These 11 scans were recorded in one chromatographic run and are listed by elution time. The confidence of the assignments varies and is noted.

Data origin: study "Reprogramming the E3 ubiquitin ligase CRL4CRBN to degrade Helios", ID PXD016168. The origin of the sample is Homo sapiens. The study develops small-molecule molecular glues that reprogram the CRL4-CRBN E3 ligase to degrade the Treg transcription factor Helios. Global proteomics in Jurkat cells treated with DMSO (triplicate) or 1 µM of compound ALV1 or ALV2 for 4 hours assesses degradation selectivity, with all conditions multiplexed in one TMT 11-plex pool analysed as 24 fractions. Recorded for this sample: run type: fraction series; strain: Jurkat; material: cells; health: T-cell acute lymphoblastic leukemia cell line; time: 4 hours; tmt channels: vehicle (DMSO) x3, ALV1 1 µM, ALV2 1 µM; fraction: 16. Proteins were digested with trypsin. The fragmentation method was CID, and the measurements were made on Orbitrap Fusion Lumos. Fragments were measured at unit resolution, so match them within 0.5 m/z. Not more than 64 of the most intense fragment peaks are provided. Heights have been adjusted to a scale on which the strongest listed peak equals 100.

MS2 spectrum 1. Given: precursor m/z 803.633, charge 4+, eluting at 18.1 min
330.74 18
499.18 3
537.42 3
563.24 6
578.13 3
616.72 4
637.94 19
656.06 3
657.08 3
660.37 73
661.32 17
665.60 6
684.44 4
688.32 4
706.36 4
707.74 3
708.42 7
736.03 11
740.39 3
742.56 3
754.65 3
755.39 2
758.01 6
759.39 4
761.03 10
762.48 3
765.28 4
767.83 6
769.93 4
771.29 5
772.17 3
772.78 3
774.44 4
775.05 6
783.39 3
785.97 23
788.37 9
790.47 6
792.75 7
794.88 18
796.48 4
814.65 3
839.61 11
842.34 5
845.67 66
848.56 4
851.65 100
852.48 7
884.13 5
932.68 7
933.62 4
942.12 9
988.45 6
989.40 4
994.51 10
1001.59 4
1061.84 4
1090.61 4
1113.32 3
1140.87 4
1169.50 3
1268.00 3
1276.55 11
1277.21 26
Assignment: (tmt)-RK(tmt)SEDGTPAEDGT(ph)PAATGGSQPPSM(ox)GR (very low, 35%) or (tmt)-RK(tmt)SEDGT(ph)PAEDGTPAATGGSQPPSM(ox)GR (very low, 30%) or (tmt)-RK(tmt)SEDGTPAEDGTPAAT(ph)GGSQPPSM(ox)GR (very low, 10%) or (tmt)-RK(tmt)S(ph)EDGTPAEDGTPAATGGSQPPSM(ox)GR (very low, 5%)
What each peak is, assuming the first: y6(2+) = 330.74, y5 = 563.24, y6 = 660.37, y6 iso1 = 661.32, b18(3+) = 761.03, y7 = 788.37, b21-18(3+) = 845.67, b12(2+) or b21(3+) = 851.65, y19(2+) or b13(2+) = 942.12, b25(3+) = 994.51, y11 = 1090.61, b21(2+) or b22-98(2+) = 1276.55

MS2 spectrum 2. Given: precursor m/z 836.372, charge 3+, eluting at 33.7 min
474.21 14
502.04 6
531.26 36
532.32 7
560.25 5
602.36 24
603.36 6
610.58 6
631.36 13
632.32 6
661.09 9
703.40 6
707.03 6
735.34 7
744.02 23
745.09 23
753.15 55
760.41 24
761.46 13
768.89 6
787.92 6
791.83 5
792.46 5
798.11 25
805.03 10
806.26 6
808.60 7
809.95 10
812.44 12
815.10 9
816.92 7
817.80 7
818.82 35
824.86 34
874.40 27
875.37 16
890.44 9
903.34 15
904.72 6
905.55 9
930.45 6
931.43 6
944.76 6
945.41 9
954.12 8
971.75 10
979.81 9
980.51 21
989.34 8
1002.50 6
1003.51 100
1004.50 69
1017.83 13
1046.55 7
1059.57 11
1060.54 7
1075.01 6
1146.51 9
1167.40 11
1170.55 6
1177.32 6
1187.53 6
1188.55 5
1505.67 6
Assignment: (tmt)-AYS(ph)GSDLPSSSSGGANGTAGGGGGAR (low, 60%) or (tmt)-AYSGS(ph)DLPSSSSGGANGTAGGGGGAR (very low, 35%)
What each peak is, assuming the first: y6 = 474.21, y7 = 531.26, y7 iso1 = 532.32, y8 = 602.36, b3 = 631.36, b3 iso1 = 632.32, y17(2+) = 661.09, y9 = 703.40, y19-18(2+) = 744.02, y19(2+) = 753.15, y10 = 760.41, y10 iso1 = 761.46, b6-98 = 792.46, y11 = 874.40, y11 iso1 = 875.37, b6 = 890.44, b17(2+) = 903.34, b18-98(2+) = 904.72, b7-98 = 905.55, y12 = 945.41, b19(2+) = 989.34, b7 = 1003.51, b7 iso1 = 1004.50, b20(2+) = 1017.83, y14 = 1059.57, y14 iso1 = 1060.54, y15 = 1146.51, b25(2+) = 1167.40, b9 = 1187.53, b13 = 1505.67

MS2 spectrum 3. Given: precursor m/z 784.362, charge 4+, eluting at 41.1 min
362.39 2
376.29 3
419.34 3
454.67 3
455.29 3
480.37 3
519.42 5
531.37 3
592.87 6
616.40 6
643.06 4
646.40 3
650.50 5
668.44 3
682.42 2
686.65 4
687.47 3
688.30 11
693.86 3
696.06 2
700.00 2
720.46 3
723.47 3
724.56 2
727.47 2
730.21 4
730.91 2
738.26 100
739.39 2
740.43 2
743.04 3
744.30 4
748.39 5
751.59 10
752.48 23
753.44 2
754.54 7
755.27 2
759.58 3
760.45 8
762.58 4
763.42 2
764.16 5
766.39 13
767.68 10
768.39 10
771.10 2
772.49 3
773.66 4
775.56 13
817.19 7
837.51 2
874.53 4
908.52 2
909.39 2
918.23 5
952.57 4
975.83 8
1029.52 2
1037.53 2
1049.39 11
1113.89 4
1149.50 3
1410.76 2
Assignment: (tmt)-LHNENAEM(ox)DSDSSSSGTETDLHGSLRV as its M+1 isotope (very high, 99%)
What each peak is: b2 = 480.37, y5 = 531.37, y6 = 668.44, b4 = 723.47, b11(2+) = 751.59, y22-18(3+) = 760.45, y22(3+) = 766.39, y15(2+) = 773.66, y16(2+) = 817.19, b5 = 837.51, y17(2+) = 874.53, b6 = 908.52, y19(2+) = 975.83, b7 = 1037.53, y20(2+) = 1049.39

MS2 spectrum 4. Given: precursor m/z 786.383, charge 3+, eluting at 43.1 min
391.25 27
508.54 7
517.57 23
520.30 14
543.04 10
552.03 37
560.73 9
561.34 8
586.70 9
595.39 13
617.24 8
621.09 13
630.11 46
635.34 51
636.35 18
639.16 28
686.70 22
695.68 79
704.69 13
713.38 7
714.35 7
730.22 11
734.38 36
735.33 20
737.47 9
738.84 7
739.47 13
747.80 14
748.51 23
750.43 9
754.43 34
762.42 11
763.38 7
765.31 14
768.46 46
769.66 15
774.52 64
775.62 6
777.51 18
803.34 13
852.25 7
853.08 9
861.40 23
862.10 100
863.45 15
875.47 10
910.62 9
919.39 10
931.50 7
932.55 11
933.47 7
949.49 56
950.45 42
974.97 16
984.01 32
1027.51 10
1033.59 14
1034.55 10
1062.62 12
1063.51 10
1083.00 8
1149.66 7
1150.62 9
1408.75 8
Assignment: (tmt)-ISSEQTGTSSSLSQVDESER as its M+1 isotope (high, 90%) or (tmt)-ISSEQTGTSSSLSQ(deam)VDESER (very low, 5%)
What each peak is, assuming the first: y3 = 391.25, y4 = 520.30, b10-18(2+) = 595.39, y5-18 = 617.24, y5 = 635.34, y5 iso1 = 636.35, b12-18(2+) = 695.68, b12(2+) = 704.69, y6 = 734.38, y6 iso1 = 735.33, b13-18(2+) = 738.84, b13(2+) = 747.80, b5 = 774.52, b5 iso1 = 775.62, b15(2+) = 861.40, b6 = 875.47, y8-18 = 931.50, b7 = 932.55, b7 iso1 = 933.47, y8 = 949.49, y8 iso1 = 950.45, b8 = 1033.59, b8 iso1 = 1034.55, y9 = 1062.62, y9 iso1 = 1063.51, y10 = 1149.66

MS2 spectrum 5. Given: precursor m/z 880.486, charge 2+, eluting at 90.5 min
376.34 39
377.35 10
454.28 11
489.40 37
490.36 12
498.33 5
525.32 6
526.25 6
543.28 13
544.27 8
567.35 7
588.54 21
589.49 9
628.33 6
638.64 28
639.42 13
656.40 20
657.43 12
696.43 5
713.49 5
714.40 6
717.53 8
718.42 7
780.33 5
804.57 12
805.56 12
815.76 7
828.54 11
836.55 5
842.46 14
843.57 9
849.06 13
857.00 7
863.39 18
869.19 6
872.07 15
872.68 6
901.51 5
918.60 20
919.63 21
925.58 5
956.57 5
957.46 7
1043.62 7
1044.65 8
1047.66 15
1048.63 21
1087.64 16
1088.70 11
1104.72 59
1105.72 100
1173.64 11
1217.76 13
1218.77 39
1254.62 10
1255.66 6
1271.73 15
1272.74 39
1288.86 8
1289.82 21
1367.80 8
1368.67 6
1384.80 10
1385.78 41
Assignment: ASAELALGENSEVLK(tmt) (very high, 99%)
What each peak is: y1 = 376.34, y1 iso1 = 377.35, b5-18 = 454.28, y2 = 489.40, y2 iso1 = 490.36, b6-18 = 525.32, b6 = 543.28, y3 = 588.54, y3 iso1 = 589.49, a7 = 628.33, b7 = 656.40, b8-17 = 696.43, b8 = 713.49, y4 = 717.53, y5 = 804.57, b9 = 842.46, b9 iso1 = 843.57, y6-17 = 901.51, y6 = 918.60, b10 = 956.57, b11 = 1043.62, y7 = 1047.66, y8-17 = 1087.64, y8-17 iso1 = 1088.70, y8 = 1104.72, y9 = 1217.76, b13-17 = 1254.62, b13-17 iso1 = 1255.66, b13 or y10-17 = 1271.73, y10 = 1288.86, b14-17 = 1367.80, b14-17 iso1 = 1368.67, b14 = 1384.80

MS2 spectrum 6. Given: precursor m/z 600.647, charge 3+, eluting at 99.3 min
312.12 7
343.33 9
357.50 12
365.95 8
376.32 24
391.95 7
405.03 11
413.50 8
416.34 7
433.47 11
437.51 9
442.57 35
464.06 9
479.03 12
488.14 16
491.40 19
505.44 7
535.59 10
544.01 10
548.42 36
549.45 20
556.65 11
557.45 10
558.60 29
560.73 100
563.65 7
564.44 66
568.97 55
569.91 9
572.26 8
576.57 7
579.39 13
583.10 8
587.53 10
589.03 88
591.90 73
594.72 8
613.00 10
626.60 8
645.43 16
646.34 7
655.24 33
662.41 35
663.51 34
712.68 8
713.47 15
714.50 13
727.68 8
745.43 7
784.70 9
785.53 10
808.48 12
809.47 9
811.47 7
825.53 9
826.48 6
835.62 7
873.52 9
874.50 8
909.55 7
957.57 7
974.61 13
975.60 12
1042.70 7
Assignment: (tmt)-LPC(cam)IC(cam)TYNGDK(tmt) as its M+1 isotope (high, 95%)
What each peak is: b1 = 343.33, y1 = 376.32, y5(2+) = 413.50, b5(2+) = 437.51, y6(2+) = 464.06, b6-18(2+) = 479.03, b6(2+) = 488.14, y2 = 491.40, y7(2+) = 544.01, y3 = 548.42, b8(2+) = 626.60, y4-17 = 645.43, y4-17 iso1 = 646.34, b9(2+) = 655.24, y4 = 662.41, b10(2+) = 712.68, b4 = 713.47, y5-17 = 808.48, y5 = 825.53, b5 = 873.52, y6-17 = 909.55, b6 = 974.61

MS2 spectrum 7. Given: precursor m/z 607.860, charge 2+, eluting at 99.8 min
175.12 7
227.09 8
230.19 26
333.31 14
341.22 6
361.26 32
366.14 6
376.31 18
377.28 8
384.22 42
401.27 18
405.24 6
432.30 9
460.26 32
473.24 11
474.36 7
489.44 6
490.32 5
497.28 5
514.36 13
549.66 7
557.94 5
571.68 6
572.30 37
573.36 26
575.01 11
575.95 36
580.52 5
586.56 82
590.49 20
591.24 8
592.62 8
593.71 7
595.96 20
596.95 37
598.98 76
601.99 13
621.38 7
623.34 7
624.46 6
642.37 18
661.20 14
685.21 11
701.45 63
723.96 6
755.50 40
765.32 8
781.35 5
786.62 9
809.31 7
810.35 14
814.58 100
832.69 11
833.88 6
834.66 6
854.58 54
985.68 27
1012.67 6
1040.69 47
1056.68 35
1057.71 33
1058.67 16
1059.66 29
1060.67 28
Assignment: (tmt)-MVLQLPER (very high, 99%)
What each peak is: y1 = 175.12, a1 = 333.31, b1 = 361.26, y3-17 = 384.22, y3 = 401.27, a2 = 432.30, b2 = 460.26, y4-17 = 497.28, y4 = 514.36, b3 = 573.36, p-18(2+) = 598.98, y5 = 642.37, b4 = 701.45, y6 = 755.50, b5 = 814.58, y7 = 854.58, a7 = 1012.67, b7 = 1040.69

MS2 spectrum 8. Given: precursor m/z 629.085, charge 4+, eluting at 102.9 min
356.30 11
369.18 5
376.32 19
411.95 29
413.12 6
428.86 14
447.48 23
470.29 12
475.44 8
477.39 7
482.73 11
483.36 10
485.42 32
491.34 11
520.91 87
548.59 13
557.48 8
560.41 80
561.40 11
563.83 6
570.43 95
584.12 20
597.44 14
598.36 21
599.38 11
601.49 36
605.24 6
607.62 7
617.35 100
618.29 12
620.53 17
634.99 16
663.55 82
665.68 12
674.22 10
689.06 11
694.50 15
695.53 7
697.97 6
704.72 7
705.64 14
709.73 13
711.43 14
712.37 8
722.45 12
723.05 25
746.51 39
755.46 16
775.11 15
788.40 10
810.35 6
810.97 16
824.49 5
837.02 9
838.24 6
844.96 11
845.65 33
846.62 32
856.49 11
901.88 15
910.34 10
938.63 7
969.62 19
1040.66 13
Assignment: (tmt)-IITHQAAMAYNMNLLQTHGR as its M+1 isotope (high, 95%)
What each peak is: y6(2+) = 356.30, y3 = 369.18, b5(2+) = 411.95, b6(2+) = 447.48, y4 = 470.29, b8(2+) = 548.59, b3 = 557.48, y5 = 598.36, b10(2+) = 665.68, y11(2+) = 674.22, b4 = 694.50, b4 iso1 = 695.53, y12(2+) = 709.73, y6 = 711.43, y6 iso1 = 712.37, b11(2+) = 722.45, y13(2+) = 775.11, b12(2+) = 788.40, y14(2+) = 810.35, y7 = 824.49, b13(2+) = 844.96, y16(2+) = 910.34, y8 = 938.63

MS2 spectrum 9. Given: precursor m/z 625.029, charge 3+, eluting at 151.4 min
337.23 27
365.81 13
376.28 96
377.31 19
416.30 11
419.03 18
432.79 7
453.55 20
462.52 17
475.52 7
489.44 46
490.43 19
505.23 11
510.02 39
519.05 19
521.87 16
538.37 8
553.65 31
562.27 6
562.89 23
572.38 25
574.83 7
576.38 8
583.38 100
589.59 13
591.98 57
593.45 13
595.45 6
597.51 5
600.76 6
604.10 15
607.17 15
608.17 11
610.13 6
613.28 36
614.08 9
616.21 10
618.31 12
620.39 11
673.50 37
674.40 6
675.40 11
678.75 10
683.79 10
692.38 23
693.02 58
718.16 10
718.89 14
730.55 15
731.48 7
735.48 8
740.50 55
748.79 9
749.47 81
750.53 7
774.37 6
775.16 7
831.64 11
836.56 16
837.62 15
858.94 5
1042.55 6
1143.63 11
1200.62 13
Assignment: (tmt)-VHELQSLSEMLK(tmt) as its M+1 isotope (very high, 99%)
What each peak is: y1 = 376.28, y1 iso1 = 377.31, b5(2+) or y5(2+) = 419.03, b6-18(2+) = 453.55, b6(2+) = 462.52, y6(2+) = 475.52, y2 = 489.44, y2 iso1 = 490.43, b7-18(2+) or y7-18(2+) = 510.02, y7(2+) or b7(2+) = 519.05, b8(2+) = 562.27, b3 = 595.45, y3 = 620.39, b10(2+) = 692.38, y4 = 749.47, y4 iso1 = 750.53, y5 or b5 = 836.56

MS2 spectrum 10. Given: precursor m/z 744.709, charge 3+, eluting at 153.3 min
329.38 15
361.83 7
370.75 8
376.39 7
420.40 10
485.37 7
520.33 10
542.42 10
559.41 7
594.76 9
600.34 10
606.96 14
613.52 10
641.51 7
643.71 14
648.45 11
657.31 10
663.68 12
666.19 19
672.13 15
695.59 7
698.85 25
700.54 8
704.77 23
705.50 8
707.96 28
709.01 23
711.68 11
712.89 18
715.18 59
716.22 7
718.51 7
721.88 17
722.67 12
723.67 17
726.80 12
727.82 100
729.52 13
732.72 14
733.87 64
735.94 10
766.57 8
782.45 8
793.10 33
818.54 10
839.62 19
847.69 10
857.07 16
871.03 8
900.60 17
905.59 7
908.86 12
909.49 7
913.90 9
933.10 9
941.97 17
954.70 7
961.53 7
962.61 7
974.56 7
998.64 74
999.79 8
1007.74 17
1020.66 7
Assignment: (tmt)-VPQSVVDEEDSGLQSTLEA (high, 90%)
What each peak is: b1 = 329.38, y5 = 520.33, b9(2+) = 606.96, b4 = 641.51, y6 = 648.45, b11(2+) = 707.96, b13(2+) = 793.10, y8 = 818.54, b6 = 839.62, b14(2+) = 857.07, b15(2+) = 900.60, y9 = 905.59, b7 = 954.70, b17-18(2+) = 998.64, b17(2+) = 1007.74, y10 = 1020.66

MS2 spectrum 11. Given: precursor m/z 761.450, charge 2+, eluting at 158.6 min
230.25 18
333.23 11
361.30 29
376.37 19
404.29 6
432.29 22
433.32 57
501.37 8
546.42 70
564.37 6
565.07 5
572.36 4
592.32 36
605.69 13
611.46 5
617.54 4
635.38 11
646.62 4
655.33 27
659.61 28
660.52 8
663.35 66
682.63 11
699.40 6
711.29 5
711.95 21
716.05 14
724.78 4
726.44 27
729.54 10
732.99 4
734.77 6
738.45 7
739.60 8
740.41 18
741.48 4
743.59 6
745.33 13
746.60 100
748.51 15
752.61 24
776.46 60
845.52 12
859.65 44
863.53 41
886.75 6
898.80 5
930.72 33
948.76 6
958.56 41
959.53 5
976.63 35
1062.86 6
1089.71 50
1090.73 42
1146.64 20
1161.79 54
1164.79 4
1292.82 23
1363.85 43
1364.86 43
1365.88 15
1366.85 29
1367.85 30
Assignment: (tmt)-MAC(cam)AISILGK(tmt) (very high, 99%)
What each peak is: a1 = 333.23, b1 = 361.30, y1 = 376.37, a2 = 404.29, b2 = 432.29, y2 = 433.32, y3 = 546.42, a3 = 564.37, b3 = 592.32, a4 = 635.38, y4 = 659.61, y4 iso1 = 660.52, b4 = 663.35, y5-17 = 729.54, y5 = 746.60, a5 = 748.51, p-18(2+) = 752.61, b5 = 776.46, b6-18 = 845.52, y6 = 859.65, b6 = 863.53, y7 = 930.72, b7-18 = 958.56, b7-18 iso1 = 959.53, b7 = 976.63, b8 = 1089.71, y8 = 1090.73, b9 = 1146.64, y9 = 1161.79